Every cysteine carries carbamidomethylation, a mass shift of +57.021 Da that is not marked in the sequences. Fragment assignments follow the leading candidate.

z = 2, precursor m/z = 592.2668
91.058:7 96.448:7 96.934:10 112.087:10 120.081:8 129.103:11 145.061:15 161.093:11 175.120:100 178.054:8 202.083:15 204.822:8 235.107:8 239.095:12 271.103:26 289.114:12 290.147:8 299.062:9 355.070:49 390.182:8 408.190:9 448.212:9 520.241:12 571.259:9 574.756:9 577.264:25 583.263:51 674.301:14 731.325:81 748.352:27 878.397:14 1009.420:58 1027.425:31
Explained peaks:
175.120 y1+ +R
290.147 y2+ +D
748.352 y7+
448.212 y8++ +F
520.241 y10++ +GS
145.061 b2+ +SG
202.083 b3+ +G
289.114 b4+ +S
1009.420 b11+
674.301 y6-NH3+
731.325 y7-NH3+
878.397 y8-NH3+
271.103 b4-H2O+
583.263 p-H2O++
235.107 internal SF
112.087 Imm-R-NH3
120.081 Imm-F
Peptide call: SGGSFGGGMRDR (99%)
Elemental formula: C46H74N18O17S
Calculated monoisotopic mass: 1182.5200 Da
Mass error: -0.8 ppm
Matched intensity: 68%
Backbone bonds with an ion: 6 of 11
Neutral mass: 1182.519 Da
Order taken from the database: S1-G2, G6-R10

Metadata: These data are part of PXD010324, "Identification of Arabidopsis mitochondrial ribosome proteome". The sample analysed here came from Arabidopsis thaliana. Digestion was done with trypsin. Instrument: Q Exactive.